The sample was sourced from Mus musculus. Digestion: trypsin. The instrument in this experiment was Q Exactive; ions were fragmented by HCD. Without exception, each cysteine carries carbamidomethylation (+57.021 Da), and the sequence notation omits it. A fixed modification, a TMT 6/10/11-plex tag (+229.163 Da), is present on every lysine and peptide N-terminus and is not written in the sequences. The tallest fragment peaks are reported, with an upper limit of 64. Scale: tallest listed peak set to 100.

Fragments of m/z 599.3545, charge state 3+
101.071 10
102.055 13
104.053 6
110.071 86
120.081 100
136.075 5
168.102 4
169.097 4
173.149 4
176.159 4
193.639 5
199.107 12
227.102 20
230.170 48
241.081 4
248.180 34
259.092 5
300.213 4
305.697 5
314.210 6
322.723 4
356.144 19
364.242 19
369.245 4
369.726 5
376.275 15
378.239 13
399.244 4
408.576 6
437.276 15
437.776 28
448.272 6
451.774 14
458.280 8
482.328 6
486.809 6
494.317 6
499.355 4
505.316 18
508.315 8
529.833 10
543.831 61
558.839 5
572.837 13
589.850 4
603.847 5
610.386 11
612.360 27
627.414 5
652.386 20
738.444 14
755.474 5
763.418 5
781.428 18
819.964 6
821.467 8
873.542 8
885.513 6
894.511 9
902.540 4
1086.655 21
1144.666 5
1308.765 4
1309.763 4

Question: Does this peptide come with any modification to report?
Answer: No, nothing to report.

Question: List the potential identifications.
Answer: RLQQFLEFKE [99%]

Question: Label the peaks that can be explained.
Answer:
* 120.081 = imm F
* 230.170 = intact tag
* 652.386 = y3
* 505.316 = y2
* 781.428 = y4
* 451.774 = b5++
* 738.444 = b4-NH3
* 102.055 = imm E
* 572.837 = b7++
* 378.239 = b4++
* 610.386 = b3-NH3
* 101.071 = imm Q
* 894.511 = y5
* 508.315 = b6++
* 482.328 = b2-NH3
* 314.210 = b3++
* 885.513 = b5-NH3
* 1144.666 = b7
* 369.726 = b4-NH3++
* 755.474 = b4
* 305.697 = b3-NH3++
* 627.414 = b3
* 193.639 = b1++
* 763.418 = y4-H2O
* 499.355 = b2
* 902.540 = b5

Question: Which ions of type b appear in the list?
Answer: b1, b2, b3, b4, b5, b6 and b7.

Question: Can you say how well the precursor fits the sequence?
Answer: The m/z calculates to 599.3539, so the error is +1.0 ppm.

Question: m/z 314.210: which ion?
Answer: The m/z 314.210 peak is b3++, meaning the first 3 residues (RLQ), charge 2+.

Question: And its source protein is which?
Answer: Nucleoporin NDC1 (Ndc1, Q8VCB1), residues 664 to 673.